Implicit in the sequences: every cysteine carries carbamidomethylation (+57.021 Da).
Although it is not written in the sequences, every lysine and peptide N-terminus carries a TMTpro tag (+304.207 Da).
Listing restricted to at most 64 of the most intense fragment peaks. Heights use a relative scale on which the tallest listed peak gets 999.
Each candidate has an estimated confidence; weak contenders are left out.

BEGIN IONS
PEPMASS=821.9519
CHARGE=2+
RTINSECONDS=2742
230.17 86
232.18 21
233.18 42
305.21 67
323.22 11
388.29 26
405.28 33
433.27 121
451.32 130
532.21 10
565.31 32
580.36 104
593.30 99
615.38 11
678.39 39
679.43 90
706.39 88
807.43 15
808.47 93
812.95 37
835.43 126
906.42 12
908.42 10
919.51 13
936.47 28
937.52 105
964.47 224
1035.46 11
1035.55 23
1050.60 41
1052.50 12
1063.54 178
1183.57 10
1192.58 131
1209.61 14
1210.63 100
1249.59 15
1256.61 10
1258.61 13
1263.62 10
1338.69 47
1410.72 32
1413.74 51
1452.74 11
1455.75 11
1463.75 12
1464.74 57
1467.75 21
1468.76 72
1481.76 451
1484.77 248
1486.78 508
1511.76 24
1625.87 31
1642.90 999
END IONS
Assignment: QCIEEVEK
Probability correct: 0.99
Could also be: none close
Molecular formula: C58[13C]14H121N13[15N]4O23S | Intensity explained: 61% | Bond coverage: 7 of 7 | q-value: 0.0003 | Protein's organism: Rattus norvegicus | Observed mass: 1641.889 Da | Order not shown by the fragments: none
Peak labels:
cleaved tag: 305.21
a1+: 405.28
b1+: 433.27
y1+: 451.32
int CIEE: 532.21
a2+: 565.31
y2+: 580.36
b2+: 593.30
a3+: 678.39
y3+: 679.43
b3+: 706.39
a4+: 807.43
y4+: 808.47
precursor-H2O++: 812.95
b4+: 835.43
y5-H2O+: 919.51
a5+: 936.47
y5+: 937.52
b5+: 964.47
a6+: 1035.55
y6+: 1050.60
b6+: 1063.54
b7+: 1192.58
y7+: 1210.63
precursor+: 1642.90

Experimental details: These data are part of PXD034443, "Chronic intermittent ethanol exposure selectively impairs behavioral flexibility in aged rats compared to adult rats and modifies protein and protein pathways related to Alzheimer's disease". This one is from Rattus norvegicus. Conditions of this sample: material: hippocampus; time: young adult (8 weeks old at start); tmt mix: ethanol gavage and water gavage rats; fraction: 15. Proteolysis: trypsin. Acquisition was done on Q Exactive HF.